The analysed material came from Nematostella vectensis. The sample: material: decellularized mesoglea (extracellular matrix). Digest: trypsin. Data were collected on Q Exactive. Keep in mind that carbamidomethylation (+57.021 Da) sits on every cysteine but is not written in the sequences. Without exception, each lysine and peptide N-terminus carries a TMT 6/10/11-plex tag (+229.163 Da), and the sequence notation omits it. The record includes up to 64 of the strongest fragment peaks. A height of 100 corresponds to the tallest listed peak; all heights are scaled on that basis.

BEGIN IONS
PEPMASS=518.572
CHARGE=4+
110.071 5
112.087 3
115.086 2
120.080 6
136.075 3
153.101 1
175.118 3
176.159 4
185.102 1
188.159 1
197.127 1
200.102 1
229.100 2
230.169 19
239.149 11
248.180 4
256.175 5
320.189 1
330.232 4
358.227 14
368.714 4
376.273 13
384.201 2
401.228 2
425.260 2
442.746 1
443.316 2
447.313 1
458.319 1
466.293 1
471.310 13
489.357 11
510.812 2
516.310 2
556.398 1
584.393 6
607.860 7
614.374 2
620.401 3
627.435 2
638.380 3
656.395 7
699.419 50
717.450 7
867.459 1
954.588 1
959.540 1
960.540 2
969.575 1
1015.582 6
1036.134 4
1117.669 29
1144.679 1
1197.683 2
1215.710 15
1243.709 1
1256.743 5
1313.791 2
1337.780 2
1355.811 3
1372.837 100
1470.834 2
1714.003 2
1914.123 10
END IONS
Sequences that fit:
- QLIDVRPFRPMLK | 0.99
Molecular formula: C90[13C]8H165N23[15N]2O21S; Monoisotopic mass: 2070.2542 Da; Cleavages seen: 11 of 12; Protein: phosphatidylinositol 3-kinase (NEMVEDRAFT_v1g242402, A7S2J3); Taxon: Nematostella vectensis
Identified fragments:
y1: 376.27
y2: 489.36
y3: 620.40
y4: 717.45
y6²⁺: 510.81
y7: 1117.67
y8³⁺: 425.26
y9: 1372.84
b1: 358.23
b2: 471.31
b3: 584.39
b4: 699.42
b6: 954.59
y8-NH3: 1256.74
y9-NH3: 1355.81
y10-NH3: 1470.83
b9-NH3: 1337.78
a1: 330.23
a2: 443.32
a3: 556.40
prec²⁺: 1036.13
internal-PM: 229.10
internal-VR: 256.18
internal-RPF: 401.23
imm. R-NH3: 112.09
imm. F: 120.08
tag ion: 230.17